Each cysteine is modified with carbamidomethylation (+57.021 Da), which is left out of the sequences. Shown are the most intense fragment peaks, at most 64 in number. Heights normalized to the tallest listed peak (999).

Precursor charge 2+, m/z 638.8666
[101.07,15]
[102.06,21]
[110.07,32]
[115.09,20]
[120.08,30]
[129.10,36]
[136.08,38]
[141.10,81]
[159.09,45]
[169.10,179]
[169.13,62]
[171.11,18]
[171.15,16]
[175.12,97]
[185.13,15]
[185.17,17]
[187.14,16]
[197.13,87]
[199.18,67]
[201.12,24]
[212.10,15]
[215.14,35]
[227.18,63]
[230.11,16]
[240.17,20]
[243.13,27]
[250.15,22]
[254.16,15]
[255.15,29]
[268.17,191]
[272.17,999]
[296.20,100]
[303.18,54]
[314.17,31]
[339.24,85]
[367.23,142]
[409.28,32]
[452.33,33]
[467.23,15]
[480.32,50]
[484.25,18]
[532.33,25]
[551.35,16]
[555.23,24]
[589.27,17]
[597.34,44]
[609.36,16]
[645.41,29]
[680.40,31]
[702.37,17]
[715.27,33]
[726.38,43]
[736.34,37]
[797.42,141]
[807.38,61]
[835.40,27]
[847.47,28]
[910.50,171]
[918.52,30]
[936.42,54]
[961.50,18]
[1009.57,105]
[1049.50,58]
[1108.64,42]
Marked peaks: y1+ at 175.12 | y2+ at 272.17 | y4+ at 484.25 | y5+ at 597.34 | y6+ at 726.38 | y7+ at 797.42 | y8+ at 910.50 | y9+ at 1009.57 | y10+ at 1108.64 | b2+ at 169.10 | b3+ at 268.17 | b4+ at 367.23 | b5+ at 480.32 | b6+ at 551.35 | b7+ at 680.40 | y2-H2O+ at 254.16 | y2-NH3+ at 255.15 | y4-NH3+ at 467.23 | b3-H2O+ at 250.15 | a2+ at 141.10 | a3+ at 240.17 | a4+ at 339.24 | a5+ at 452.33 | PV-CO internal at 169.13 | IA internal at 185.13 | PV internal at 197.13 | EL-CO internal at 215.14 | EL internal at 243.13 | PVV internal at 296.20 | IAE internal at 314.17 | PVVI internal at 409.28 | PVVIAE internal at 609.36 | immonium E at 102.06
Peptide call: APVVIAELPDPR
Assignment confidence: confident
Alternatives: none close
Elemental formula: C58H97N15O17; Error: -0.0 ppm; Intensity explained: 75%; Bonds covered: 9 of 11; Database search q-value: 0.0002

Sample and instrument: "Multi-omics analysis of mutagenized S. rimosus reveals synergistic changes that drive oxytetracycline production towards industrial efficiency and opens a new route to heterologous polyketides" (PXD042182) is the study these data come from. The specimen is from Streptomyces rimosus subsp. rimosus. Conditions of this sample: material: cells. Proteolytic enzyme: trypsin. Instrument | Q Exactive HF. These are deconvoluted peaks, so an ion of higher charge, the precursor included, can appear at its 1+ m/z.